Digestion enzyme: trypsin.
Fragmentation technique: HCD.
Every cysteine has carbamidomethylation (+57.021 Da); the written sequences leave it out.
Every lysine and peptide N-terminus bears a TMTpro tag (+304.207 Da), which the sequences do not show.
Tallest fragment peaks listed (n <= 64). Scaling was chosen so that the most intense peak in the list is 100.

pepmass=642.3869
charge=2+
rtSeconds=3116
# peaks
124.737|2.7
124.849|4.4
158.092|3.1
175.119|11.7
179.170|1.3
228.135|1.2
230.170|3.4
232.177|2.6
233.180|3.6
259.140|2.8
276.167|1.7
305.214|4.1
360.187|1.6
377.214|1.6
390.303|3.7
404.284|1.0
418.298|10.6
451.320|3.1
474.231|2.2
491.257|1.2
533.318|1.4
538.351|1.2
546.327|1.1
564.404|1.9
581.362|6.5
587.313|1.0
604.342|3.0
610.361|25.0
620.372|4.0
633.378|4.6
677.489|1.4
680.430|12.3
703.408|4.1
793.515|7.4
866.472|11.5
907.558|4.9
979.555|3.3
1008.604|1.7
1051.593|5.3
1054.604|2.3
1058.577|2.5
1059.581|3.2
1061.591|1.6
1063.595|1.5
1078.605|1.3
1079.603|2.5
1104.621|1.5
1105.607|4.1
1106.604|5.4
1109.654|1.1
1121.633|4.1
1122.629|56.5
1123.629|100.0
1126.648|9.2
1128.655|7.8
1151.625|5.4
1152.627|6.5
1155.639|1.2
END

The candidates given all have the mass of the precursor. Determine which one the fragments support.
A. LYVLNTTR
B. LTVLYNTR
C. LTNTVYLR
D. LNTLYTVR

Answer: A
b and y ions with a match: 14 for A, 6 for B, 5 for C and 5 for D.

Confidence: near certain, 99%
Matched peaks: 158.09 y1-NH3, 175.12 y1, 259.14 y2-NH3, 276.17 y2, 305.21 cleaved tag, 360.19 y3-NH3, 377.21 y3, 390.30 a1, 418.30 b1, 474.23 y4-NH3, 491.26 y4, 581.36 b2, 587.31 y5-NH3, 604.34 y5, 633.38 p-H2O++, 680.43 b3, 703.41 y6, 793.52 b4, 866.47 y7, 907.56 b5, 1008.60 b6, 1109.65 b7